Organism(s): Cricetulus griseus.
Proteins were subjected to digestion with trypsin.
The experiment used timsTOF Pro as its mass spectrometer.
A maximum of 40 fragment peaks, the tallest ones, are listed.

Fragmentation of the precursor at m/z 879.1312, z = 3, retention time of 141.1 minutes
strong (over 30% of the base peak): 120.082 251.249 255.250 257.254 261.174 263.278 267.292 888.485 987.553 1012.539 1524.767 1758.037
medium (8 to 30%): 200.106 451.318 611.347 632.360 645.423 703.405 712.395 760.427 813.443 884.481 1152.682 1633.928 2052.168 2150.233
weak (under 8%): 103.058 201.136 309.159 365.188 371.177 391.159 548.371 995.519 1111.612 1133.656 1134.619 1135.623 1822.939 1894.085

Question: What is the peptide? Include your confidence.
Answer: (tmtpro)-QAQAGQVFENFVQATTC(cam)K(tmtpro), probability 99%

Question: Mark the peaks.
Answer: immonium F 120.08 | b7 987.55 | b11 1524.77 | b6 888.49 | y6 1012.54 | y4 813.44 | y3 712.40 | y5 884.48 | y2 611.35 | b3 632.36 | b4 703.41 | b5 760.43 | y1 451.32 | y6-17 995.52 | int FEN 391.16 | b14 1822.94 | y7 1111.61 | b8 isotope 1135.62 | b8 1134.62
Probably mixed in: (tmtpro)-GSASLK(tmtpro)PPTADLFTGVLPNNYNPPK(tmtpro) (4+, m/z 878.50): y2 548.37 | y3 645.42 | b11 1633.93 | b13 1894.09 | b15 2052.17